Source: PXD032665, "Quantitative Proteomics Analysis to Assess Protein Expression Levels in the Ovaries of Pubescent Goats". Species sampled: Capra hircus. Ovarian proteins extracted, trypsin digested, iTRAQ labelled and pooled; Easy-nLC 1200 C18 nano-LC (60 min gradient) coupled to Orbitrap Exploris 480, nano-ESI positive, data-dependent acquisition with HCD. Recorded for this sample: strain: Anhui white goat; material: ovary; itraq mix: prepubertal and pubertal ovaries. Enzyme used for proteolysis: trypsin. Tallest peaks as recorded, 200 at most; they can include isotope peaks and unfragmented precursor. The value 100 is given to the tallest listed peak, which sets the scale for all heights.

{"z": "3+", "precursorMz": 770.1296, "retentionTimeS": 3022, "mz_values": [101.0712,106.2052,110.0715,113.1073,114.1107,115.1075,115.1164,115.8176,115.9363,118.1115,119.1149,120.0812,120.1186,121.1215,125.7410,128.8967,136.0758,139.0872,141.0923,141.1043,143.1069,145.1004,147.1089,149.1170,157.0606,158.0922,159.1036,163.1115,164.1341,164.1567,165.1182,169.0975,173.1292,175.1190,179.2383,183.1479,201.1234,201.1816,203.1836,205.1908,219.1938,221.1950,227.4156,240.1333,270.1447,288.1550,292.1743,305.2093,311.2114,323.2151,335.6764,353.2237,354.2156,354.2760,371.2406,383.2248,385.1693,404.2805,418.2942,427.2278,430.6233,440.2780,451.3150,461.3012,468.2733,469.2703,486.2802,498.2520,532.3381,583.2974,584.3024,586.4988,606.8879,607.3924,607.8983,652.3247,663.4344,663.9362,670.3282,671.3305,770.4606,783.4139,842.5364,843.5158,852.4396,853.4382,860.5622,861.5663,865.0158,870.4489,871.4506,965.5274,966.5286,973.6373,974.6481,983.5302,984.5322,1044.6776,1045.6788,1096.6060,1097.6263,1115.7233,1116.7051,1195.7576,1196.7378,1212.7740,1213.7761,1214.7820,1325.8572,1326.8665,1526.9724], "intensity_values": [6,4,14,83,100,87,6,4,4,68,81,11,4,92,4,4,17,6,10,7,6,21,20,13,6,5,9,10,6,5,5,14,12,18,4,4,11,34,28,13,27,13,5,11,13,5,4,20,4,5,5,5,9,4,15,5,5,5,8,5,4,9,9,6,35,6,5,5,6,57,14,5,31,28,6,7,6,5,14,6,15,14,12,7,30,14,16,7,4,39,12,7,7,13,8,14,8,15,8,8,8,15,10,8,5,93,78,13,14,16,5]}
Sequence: [iTRAQ8plex]-YN[Deamidated]SLSILPAALGK[iTRAQ8plex]PVR (99%)
PTMs: an iTRAQ 8-plex tag on the N-terminus, deamidation on N2 and an iTRAQ 8-plex tag on K13; Calculated mass: 2307.3776 Da; Precursor mass error: -4.6 ppm; Bond coverage: 13 of 15; Taxon: Capra hircus; Order not shown by the fragments: G12-K13, P14-V15
Peak labels: 175.1190 (y1+), 371.2406 (y3+), 860.5622 (y5+), 973.6373 (y6+), 1044.6776 (y7+), 1115.7233 (y8+), 1212.7740 (y9+), 606.8879 (y9++), 1325.8572 (y10+), 663.4344 (y10++), 468.2733 (b1+), 583.2974 (b2+), 670.3282 (b3+), 783.4139 (b4+), 870.4489 (b5+), 983.5302 (b6+), 1096.6060 (b7+), 158.0922 (y1-NH3+), 354.2156 (y3-NH3+), 843.5158 (y5-NH3+), 1195.7576 (y9-NH3+), 652.3247 (b3-H2O+), 852.4396 (b5-H2O+), 965.5274 (b6-H2O+), 440.2780 (a1+), 169.0975 (internal-PA), 173.1292 (internal-SL-CO), 201.1234 (internal-SL), 240.1333 (internal-PAA), 270.1447 (internal-SLS-H2O), 288.1550 (internal-SLS), 842.5364 (internal-PAALGK[iTRAQ8plex]), 136.0758 (imm Y), 305.2093 (whole tag), 113.1073 (reporter), 114.1107 (reporter), 115.1075 (reporter), 115.1164 (reporter), 118.1115 (reporter), 119.1149 (reporter), 120.1186 (reporter), 121.1215 (reporter), 584.3024 (b2+ iso1), 607.3924 (y9++ iso1), 607.8983 (y9++ iso2), 663.9362 (y10++ iso1), 671.3305 (b3+ iso1), 853.4382 (b5-H2O+ iso1), 861.5663 (y5+ iso1), 871.4506 (b5+ iso1), 966.5286 (b6-H2O+ iso1), 974.6481 (y6+ iso1), 984.5322 (b6+ iso1), 1045.6788 (y7+ iso1), 1213.7761 (y9+ iso1), 1214.7820 (y9+ iso2), 1326.8665 (y10+ iso1)